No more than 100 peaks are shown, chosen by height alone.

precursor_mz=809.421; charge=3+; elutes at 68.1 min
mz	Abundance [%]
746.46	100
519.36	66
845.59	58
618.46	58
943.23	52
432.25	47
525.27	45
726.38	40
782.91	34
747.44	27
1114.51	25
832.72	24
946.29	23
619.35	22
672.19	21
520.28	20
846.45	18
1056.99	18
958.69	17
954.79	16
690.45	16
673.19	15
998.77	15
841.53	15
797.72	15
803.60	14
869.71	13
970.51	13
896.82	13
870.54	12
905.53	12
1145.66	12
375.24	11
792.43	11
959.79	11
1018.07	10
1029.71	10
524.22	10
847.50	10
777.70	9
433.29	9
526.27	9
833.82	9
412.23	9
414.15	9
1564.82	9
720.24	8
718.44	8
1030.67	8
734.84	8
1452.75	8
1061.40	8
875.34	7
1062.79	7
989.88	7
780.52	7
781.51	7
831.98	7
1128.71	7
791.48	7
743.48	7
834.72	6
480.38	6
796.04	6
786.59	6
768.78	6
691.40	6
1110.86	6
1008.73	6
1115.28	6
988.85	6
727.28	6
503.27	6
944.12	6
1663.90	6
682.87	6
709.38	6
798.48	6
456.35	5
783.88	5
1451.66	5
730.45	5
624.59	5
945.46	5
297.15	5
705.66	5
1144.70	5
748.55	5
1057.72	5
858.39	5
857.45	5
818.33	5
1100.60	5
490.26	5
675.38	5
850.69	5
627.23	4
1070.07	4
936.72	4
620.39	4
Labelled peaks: 297.15 -> b3-H2O, 375.24 -> y3, 412.23 -> b4-NH3, 432.25 -> y4, 433.29 -> y4+i, 519.36 -> y5, 520.28 -> y5+i, 524.22 -> b5-H2O, 525.27 -> b5-NH3, 526.27 -> b5-NH3+i, 618.46 -> y6, 619.35 -> y6+i, 690.45 -> b13-H2O(2+), 734.84 -> b14(2+), 746.46 -> y7, 747.44 -> y7+i, 791.48 -> b15(2+), 803.60 -> prec-H2O(3+), 831.98 -> b16-H2O(2+), 845.59 -> y8, 846.45 -> y8+i, 857.45 -> b8-NH3, 869.71 -> y17(2+), 943.23 -> y18(2+), 954.79 -> b18(2+), 958.69 -> y9, 959.79 -> y9+i, 970.51 -> b9-NH3, 1029.71 -> y10, 1030.67 -> y10+i, 1056.99 -> y20(2+), 1070.07 -> b21(2+), 1114.51 -> y21(2+), 1144.70 -> y11, 1145.66 -> b11, 1564.82 -> b15-NH3, 1663.90 -> b16-NH3
Sequence: QADNLFANLSAHDALVQVSGSLR - 99%
Modifications: none; Protein match: Fumarate hydratase class II (fumC, U1FE75); Taxon: Cutibacterium granulosum; Precursor neutral mass: 2425.241 Da; Order not fixed by the main ion series: Q1-A2, N4-L5, A7-A11, L22-R23

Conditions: Sample organism: Cutibacterium granulosum DSM 20700. For digestion, trypsin was used. Peptides were fragmented with CID and the spectra were recorded on Orbitrap Fusion Lumos. Fragment m/z values are accurate only to about 0.5.